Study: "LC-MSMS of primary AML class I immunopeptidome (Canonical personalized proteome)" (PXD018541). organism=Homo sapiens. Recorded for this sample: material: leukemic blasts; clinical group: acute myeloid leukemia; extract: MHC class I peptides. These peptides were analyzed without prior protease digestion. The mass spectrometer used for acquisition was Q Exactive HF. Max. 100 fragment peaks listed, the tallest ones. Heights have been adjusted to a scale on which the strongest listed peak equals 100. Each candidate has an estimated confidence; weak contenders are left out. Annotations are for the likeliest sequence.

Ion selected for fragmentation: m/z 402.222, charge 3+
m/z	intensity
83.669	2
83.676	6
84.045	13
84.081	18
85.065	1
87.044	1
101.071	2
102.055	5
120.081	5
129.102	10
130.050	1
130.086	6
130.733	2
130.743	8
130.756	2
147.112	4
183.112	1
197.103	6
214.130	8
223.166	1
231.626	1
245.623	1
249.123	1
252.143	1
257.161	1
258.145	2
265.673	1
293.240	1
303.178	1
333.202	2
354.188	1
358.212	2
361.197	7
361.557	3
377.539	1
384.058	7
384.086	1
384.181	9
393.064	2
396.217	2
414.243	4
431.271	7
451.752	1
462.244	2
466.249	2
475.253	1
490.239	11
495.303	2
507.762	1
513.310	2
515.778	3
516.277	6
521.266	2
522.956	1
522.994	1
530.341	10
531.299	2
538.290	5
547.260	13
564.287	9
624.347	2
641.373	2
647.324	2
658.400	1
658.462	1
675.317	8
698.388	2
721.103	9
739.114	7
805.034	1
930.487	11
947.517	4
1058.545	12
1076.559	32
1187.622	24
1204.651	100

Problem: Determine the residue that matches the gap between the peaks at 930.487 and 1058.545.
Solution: The distance between the peaks is 128.058, which fits the residue mass of glutamine (Q), 128.059.

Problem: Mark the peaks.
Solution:
* 147.112 = y1 +K
* 431.271 = y3 +RQ
* 530.341 = y4 +V
* 265.673 = y4 2+
* 658.400 = y5 +Q
* 358.212 = y6 2+ +G
* 214.130 = b2 +GR
* 361.197 = b3 +F
* 490.239 = b4 +E
* 245.623 = b4 2+
* 547.260 = b5 +G
* 675.317 = b6 +Q
* 930.487 = b8 +VR
* 1058.545 = b9 +Q
* 129.102 = y1-H2O
* 130.086 = y1-NH3
* 258.145 = y2-NH3
* 414.243 = y3-NH3
* 513.310 = y4-NH3
* 257.161 = y4-NH3 2+
* 641.373 = y5-NH3
* 698.388 = y6-NH3
* 197.103 = b2-NH3
* 521.266 = b9-NH3 2+
* 333.202 = a3
* 462.244 = a4
* 647.324 = a6
* 396.217 = precursor-H2O 3+
* 1204.651 = precursor
* 84.045 = immonium E-H2O
* 84.081 = immonium K-NH3
* 101.071 = immonium Q
* 102.055 = immonium E
* 120.081 = immonium F

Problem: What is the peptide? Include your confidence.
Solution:
1. GRFEGQVRQK, 99%

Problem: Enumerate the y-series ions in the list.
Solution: y1, y3, y4, y5 and y6.

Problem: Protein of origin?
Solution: Menin (MEN1, O00255), residues 445 to 454.

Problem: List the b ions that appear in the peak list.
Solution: b2, b3, b4, b5, b6, b8 and b9.

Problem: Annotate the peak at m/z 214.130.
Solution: The ion b2 gives the peak at m/z 214.130; it corresponds to the first 2 residues (GR), charge 1+.